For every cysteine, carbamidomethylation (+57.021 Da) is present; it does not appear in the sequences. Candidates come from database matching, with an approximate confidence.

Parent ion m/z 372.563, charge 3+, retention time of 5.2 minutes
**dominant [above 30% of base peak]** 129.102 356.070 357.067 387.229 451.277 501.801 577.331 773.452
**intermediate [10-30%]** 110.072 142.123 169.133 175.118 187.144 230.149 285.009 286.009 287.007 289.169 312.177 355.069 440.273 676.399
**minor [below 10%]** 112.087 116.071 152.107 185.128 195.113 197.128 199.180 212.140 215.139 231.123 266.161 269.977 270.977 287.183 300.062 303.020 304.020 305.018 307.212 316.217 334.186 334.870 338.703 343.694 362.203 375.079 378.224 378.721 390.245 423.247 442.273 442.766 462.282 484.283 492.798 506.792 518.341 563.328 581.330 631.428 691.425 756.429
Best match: ITKPVHKHR
Certainty: 0.99
Formula: C50H86N18O11; Matched intensity: 57%; Taxon: Homo sapiens; Observed mass: 1114.667 Da
Fragment annotation:
110.072  immonium H
112.087  immonium R-NH3
175.118  y1
187.144  a2
197.128  b2-H2O
212.140  internal TK-H2O
215.139  b2
230.149  internal TK
266.161  internal HK
289.169  y4²⁺
312.177  y2
334.186  internal PVH
334.870  y8³⁺
338.703  y5²⁺
387.229  y6²⁺
423.247  y3-NH3
440.273  y3
442.766  y7-NH3²⁺
451.277  y7²⁺
462.282  b8-H2O²⁺
492.798  y8-H2O²⁺
501.801  y8²⁺
577.331  y4
676.399  y5
756.429  y6-NH3
773.452  y6

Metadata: organism=Homo sapiens. MS/MS fragmentation: HCD.